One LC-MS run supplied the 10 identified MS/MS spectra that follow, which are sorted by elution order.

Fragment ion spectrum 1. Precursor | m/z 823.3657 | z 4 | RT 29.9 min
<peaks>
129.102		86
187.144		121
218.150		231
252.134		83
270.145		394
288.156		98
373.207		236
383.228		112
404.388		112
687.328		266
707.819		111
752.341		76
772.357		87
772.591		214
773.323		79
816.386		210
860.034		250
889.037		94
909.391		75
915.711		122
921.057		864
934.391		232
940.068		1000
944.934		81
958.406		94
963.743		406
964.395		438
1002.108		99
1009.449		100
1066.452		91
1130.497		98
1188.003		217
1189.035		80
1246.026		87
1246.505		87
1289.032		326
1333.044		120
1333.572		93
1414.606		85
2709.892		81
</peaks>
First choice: VSTLAGPSSDDENEEESKPEKEDEPQEDAK picked at isotope +1 [0.90]
Monoisotopic mass: 3288.4277 Da
Bond coverage: 11 of 29
Precursor neutral mass: 3289.434 Da (M+1 peak)
Peak labels:
- 218.150: y2
- 687.328: y6
- 816.386: y7
- 707.819: y12^2
- 1130.497: y19^2
- 1188.003: y20^2
- 1289.032: y22^2
- 921.057: y24^3
- 940.068: y25^3
- 963.743: y26^3
- 288.156: b3
- 129.102: y1-18
- 270.145: b3-18
- 383.228: b4-18
- 373.207: STLA internal

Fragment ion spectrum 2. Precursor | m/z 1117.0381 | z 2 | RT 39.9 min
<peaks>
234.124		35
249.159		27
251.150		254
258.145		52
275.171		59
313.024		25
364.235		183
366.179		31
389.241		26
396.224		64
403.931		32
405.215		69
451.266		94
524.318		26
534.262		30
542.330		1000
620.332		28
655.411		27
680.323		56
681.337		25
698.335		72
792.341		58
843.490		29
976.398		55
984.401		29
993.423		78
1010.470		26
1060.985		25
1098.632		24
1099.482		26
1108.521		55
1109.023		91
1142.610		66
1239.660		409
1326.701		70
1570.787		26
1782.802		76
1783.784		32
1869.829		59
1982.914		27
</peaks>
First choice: YLQEEENSPPSDSTIPGIQK picked at isotope +1 [0.90]
Monoisotopic mass: 2231.0594 Da
Bond coverage: 10 of 19
Precursor neutral mass: 2232.062 Da (M+1 peak)
Peak labels:
- 275.171: y2
- 542.330: y5
- 655.411: y6
- 843.490: y8
- 1142.610: y11
- 1239.660: y12
- 620.332: y12^2
- 1326.701: y13
- 405.215: b3
- 534.262: b4
- 792.341: b6
- 993.423: b8
- 258.145: y2-17
- 976.398: b8-17
- 249.159: a2
- 396.224: PGIQ internal

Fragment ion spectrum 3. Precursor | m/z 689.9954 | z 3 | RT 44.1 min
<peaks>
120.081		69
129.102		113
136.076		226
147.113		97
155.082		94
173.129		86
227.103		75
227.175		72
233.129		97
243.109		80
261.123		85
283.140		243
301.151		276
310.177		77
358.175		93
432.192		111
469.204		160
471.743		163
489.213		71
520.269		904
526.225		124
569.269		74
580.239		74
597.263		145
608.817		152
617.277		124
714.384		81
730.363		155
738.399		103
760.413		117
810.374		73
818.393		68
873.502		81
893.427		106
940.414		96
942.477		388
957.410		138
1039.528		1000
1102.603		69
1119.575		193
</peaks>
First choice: ATQMPEGGQGAPPMYQLYK picked at isotope +1 [0.90]
Monoisotopic mass: 2065.9601 Da
Bond coverage: 8 of 18
Precursor neutral mass: 2066.964 Da (M+1 peak)
Peak labels:
- 147.113: y1
- 310.177: y2
- 714.384: y5
- 942.477: y7
- 471.743: y7^2
- 1039.528: y8
- 520.269: y8^2
- 818.393: y15^2
- 301.151: b3
- 432.192: b4
- 957.410: b10
- 129.102: y1-18
- 155.082: b2-18
- 283.140: b3-18
- 227.103: PE internal
- 243.109: GGQ internal
- 469.204: PEGGQ internal
- 526.225: PEGGQG internal
- 617.277: PPMYQ internal
- 730.363: PPMYQL internal
- 136.076: Imm-Y

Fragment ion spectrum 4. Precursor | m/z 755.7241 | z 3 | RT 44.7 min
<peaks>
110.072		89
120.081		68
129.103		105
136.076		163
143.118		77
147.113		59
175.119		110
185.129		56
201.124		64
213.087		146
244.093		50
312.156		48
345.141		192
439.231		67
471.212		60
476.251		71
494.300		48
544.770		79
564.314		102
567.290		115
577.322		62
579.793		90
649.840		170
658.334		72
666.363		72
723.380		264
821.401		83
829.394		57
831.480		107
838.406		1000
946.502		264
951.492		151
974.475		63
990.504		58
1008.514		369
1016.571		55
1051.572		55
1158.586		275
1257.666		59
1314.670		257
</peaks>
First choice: LAIEHPAVDPDVGIN(deam)GVQTYR [0.99]
Monoisotopic mass: 2264.1437 Da
Bond coverage: 13 of 20
Precursor neutral mass: 2264.150 Da
Peak labels:
- 175.119: y1
- 439.231: y3
- 567.290: y4
- 666.363: y5
- 723.380: y6
- 838.406: y7
- 951.492: y8
- 476.251: y8^2
- 1008.514: y9
- 185.129: b2
- 564.314: b5
- 831.480: b8
- 946.502: b9
- 1158.586: b11
- 579.793: b11^2
- 1257.666: b12
- 1314.670: b13
- 990.504: y9-18
- 213.087: DP internal
- 312.156: VDP internal
- 110.072: Imm-H
- 136.076: Imm-Y

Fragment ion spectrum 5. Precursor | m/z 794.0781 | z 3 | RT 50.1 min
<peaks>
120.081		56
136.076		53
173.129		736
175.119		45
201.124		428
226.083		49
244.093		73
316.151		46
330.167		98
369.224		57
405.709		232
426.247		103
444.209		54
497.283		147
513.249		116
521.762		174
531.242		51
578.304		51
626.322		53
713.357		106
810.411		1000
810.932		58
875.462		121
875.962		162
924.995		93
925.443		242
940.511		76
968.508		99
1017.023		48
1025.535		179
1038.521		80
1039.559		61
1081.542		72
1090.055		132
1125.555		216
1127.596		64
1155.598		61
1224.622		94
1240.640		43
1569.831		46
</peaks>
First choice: SLENSVENK(ac)IVSLDPSEAGPPR [0.90]
Monoisotopic mass: 2379.1918 Da
Bond coverage: 15 of 21
Precursor neutral mass: 2379.212 Da
Peak labels:
- 175.119: y1
- 369.224: y3
- 426.247: y4
- 497.283: y5
- 626.322: y6
- 713.357: y7
- 810.411: y8
- 405.709: y8^2
- 925.443: y9
- 1038.521: y10
- 1125.555: y11
- 1224.622: y12
- 201.124: b2
- 330.167: b3
- 444.209: b4
- 531.242: b5
- 1017.023: y19-18^2
- 1081.542: y20-18^2
- 513.249: b9-18^2
- 173.129: a2
- 226.083: EN-18 internal
- 244.093: EN internal
- 316.151: SVE internal

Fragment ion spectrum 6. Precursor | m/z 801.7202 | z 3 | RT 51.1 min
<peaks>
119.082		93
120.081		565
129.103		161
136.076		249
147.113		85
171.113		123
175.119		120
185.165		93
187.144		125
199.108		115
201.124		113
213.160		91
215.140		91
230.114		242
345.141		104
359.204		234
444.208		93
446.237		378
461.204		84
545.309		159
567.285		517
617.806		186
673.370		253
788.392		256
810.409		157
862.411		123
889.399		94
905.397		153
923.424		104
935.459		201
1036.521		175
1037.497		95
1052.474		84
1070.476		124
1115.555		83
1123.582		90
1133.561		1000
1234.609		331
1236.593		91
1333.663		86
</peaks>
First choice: TQSEQVYSFVTPTFDQVSPSR [0.99]
Monoisotopic mass: 2402.1390 Da
Bond coverage: 11 of 20
Precursor neutral mass: 2402.139 Da
Peak labels:
- 175.119: y1
- 359.204: y3
- 446.237: y4
- 545.309: y5
- 673.370: y6
- 788.392: y7
- 935.459: y8
- 1133.561: y10
- 567.285: y10^2
- 1234.609: y11
- 617.806: y11^2
- 1333.663: y12
- 230.114: b2
- 1070.476: b9
- 1115.555: y10-18
- 905.397: b8-18
- 1052.474: b9-18
- 171.113: TP-28 internal
- 199.108: TP internal
- 201.124: VT internal
- 345.141: QSE internal
- 444.208: SEQV internal
- 461.204: PTFD internal
- 120.081: Imm-F
- 136.076: Imm-Y

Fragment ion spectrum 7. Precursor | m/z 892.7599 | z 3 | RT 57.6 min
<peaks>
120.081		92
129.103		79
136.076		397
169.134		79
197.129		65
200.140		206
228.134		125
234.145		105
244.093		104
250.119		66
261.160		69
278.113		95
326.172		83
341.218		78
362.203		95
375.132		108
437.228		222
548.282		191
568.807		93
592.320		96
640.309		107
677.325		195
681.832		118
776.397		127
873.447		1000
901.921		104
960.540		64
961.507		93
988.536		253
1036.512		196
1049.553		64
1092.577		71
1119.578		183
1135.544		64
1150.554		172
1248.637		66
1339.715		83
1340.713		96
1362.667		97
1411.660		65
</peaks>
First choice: NLLNHPWIMQDYNYPVEWQSK picked at isotope +1 [0.90]
Monoisotopic mass: 2674.2638 Da
Bond coverage: 14 of 20
Precursor neutral mass: 2675.258 Da (M+1 peak)
Peak labels:
- 234.145: y2
- 362.203: y3
- 548.282: y4
- 677.325: y5
- 776.397: y6
- 873.447: y7
- 437.228: y7^2
- 1036.512: y8
- 1150.554: y9
- 228.134: b2
- 341.218: b3
- 592.320: b5
- 988.536: b8
- 1119.578: b9
- 1362.667: b11
- 681.832: b11^2
- 901.921: b14^2
- 129.103: y1-18
- 200.140: a2
- 960.540: a8
- 169.134: PV-28 internal
- 197.129: PV internal
- 244.093: QD internal
- 250.119: YN-28 internal
- 278.113: YN internal
- 326.172: PVE internal
- 375.132: MQD internal
- 640.309: PVEWQ internal
- 136.076: Imm-Y

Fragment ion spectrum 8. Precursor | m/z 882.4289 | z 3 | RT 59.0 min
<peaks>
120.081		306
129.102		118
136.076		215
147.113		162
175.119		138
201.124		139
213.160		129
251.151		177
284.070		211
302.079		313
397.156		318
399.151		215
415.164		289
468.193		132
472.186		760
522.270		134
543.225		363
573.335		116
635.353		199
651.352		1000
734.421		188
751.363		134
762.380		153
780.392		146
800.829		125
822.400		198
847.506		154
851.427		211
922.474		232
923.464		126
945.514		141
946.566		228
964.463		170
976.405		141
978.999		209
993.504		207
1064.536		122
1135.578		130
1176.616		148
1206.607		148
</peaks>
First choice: C(cam)GTLGAQPDGEPAALAAAAAAEPPFYK picked at isotope +1 [0.90]
Monoisotopic mass: 2643.2639 Da
Bond coverage: 10 of 26
Precursor neutral mass: 2644.265 Da (M+1 peak)
Peak labels:
- 147.113: y1
- 651.352: y5
- 780.392: y6
- 851.427: y7
- 922.474: y8
- 993.504: y9
- 1064.536: y10
- 1135.578: y11
- 1206.607: y12
- 978.999: y20^2
- 129.102: y1-18
- 762.380: y6-18
- 399.151: PDGE internal
- 120.081: Imm-F
- 136.076: Imm-Y

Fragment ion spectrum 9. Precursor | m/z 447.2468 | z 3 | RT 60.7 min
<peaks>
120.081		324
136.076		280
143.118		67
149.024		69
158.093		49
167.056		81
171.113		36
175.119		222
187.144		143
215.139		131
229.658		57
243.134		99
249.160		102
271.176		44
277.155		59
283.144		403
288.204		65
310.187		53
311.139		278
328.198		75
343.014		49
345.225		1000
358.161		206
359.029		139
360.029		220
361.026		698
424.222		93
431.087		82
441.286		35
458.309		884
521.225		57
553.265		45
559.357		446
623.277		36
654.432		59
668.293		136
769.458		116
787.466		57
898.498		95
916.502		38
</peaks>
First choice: FYLEN(deam)LTLGIR [0.99]
Monoisotopic mass: 1338.7184 Da
Bond coverage: 9 of 10
Precursor neutral mass: 1338.719 Da
Peak labels:
- 175.119: y1
- 288.204: y2
- 345.225: y3
- 458.309: y4
- 229.658: y4^2
- 559.357: y5
- 787.466: y7
- 916.502: y8
- 311.139: b2
- 424.222: b3
- 553.265: b4
- 668.293: b5
- 158.093: y1-17
- 271.176: y2-17
- 328.198: y3-17
- 441.286: y4-17
- 654.432: y6-18
- 769.458: y7-18
- 898.498: y8-18
- 283.144: a2
- 143.118: LG-28 internal
- 171.113: LG internal
- 187.144: LT-28 internal
- 215.139: LT internal
- 243.134: LE internal
- 249.160: YL-28 internal
- 277.155: YL internal
- 358.161: LEN(deam) internal
- 521.225: YLEN(deam) internal
- 120.081: Imm-F
- 136.076: Imm-Y

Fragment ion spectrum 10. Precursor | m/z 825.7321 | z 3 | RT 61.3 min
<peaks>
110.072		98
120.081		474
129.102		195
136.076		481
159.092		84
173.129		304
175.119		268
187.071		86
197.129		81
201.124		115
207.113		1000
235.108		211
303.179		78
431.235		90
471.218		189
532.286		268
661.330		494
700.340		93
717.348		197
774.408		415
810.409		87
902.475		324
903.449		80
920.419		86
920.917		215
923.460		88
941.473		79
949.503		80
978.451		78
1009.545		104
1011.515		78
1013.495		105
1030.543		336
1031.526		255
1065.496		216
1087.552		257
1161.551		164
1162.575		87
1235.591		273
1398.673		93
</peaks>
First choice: INNEIDQLMNQMQQIETQQR picked at isotope +1 [0.85]; or something else [0.15]
Monoisotopic mass: 2473.1690 Da
Bond coverage: 10 of 19
Precursor neutral mass: 2474.174 Da (M+1 peak)
Peak labels:
- 175.119: y1
- 303.179: y2
- 431.235: y3
- 532.286: y4
- 661.330: y5
- 774.408: y6
- 902.475: y7
- 1030.543: y8
- 1161.551: y9
- 471.218: b4
- 1013.495: y8-17
- 923.460: b8-17

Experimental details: Organism: Homo sapiens. The protease used was trypsin. These are HCD spectra.